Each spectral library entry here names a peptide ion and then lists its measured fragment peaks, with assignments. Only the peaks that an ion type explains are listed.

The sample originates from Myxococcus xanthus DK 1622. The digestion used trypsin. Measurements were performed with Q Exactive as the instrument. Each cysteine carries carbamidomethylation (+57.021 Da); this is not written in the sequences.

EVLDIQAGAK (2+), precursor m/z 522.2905
84.045 7 Imm-E-18
84.082 8 Imm-K-17
86.097 100 Imm-L/I
101.072 6 Imm-Q
102.055 8 a1
129.102 14 y1-18
147.113 8 y1
201.123 74 a2
211.108 9 b2-18
229.118 32 b2
242.151 4 internal IQ
275.170 10 y3
324.192 6 b3-18
346.208 18 y4
357.176 4 internal DIQ
439.220 6 b4-18
457.240 9 y5-17
474.266 14 y5
587.351 20 y6
702.378 37 y7
815.461 25 y8
Posterior probability: 0.99

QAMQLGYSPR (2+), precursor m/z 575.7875
84.045 25 Imm-Q-17
86.097 32 Imm-L/I
101.072 37 a1
104.053 65 Imm-M
136.076 14 Imm-Y
172.108 34 a2
175.119 29 y1
182.093 43 b2-18
200.103 30 b2
255.146 19 y2-17
260.107 26 internal MQ
272.172 18 y2
314.117 32 b3-17
331.143 30 b3
359.204 21 y3
442.176 16 b4-17
522.265 16 y4
566.782 74 p-18^2+
579.289 100 y5
692.373 63 y6
803.406 14 y7-17
820.432 35 y7
951.475 50 y8
Posterior probability: 0.99

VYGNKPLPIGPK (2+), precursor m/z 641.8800
129.102 87 y1-18
130.087 19 y1-17
136.076 70 Imm-Y
147.113 39 y1
183.149 38 internal PL-28
211.145 33 internal PL
235.144 75 a2
244.166 20 y2
263.139 25 b2
301.187 41 y3
510.814 27 y10^2+
511.323 52 y5
592.347 37 y11^2+
721.461 100 y7
849.564 14 y8
1020.622 38 y10
Posterior probability: 0.99

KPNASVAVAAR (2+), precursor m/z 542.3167
84.081 100 Imm-K-17
101.108 9 a1
112.087 4 Imm-R-17
158.092 7 y1-17
175.119 32 y1
208.144 5 b2-18
226.155 12 b2
283.140 11 internal PNA
317.193 5 y3
322.188 5 b3-18
416.263 5 y4
478.270 13 y10^2+
487.299 12 y5
533.315 16 p-18^2+
533.808 16 p-17^2+
586.364 12 y6
673.398 18 y7
744.436 19 y8
858.478 30 y9
955.532 43 y10
Posterior probability: 0.99

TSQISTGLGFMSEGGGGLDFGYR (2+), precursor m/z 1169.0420
171.076 6 b2-18
175.119 18 y1
214.156 7 internal QI-28
216.098 16 internal SQ
242.150 5 internal QI
299.135 34 b3-18
317.145 41 b3
395.202 22 y3
402.232 5 a4
430.231 14 b4
542.273 78 y4
657.307 27 y5
788.423 8 b8
827.409 6 y7
884.425 5 y8
941.451 7 y9
998.469 43 y10
1127.509 23 y11
1214.546 50 y12
1345.580 52 y13
1492.652 31 y14
1549.672 100 y15
1662.757 23 y16
1719.785 59 y17
1820.812 28 y18
1890.864 6 y19-17
1907.866 63 y19
Posterior probability: 0.99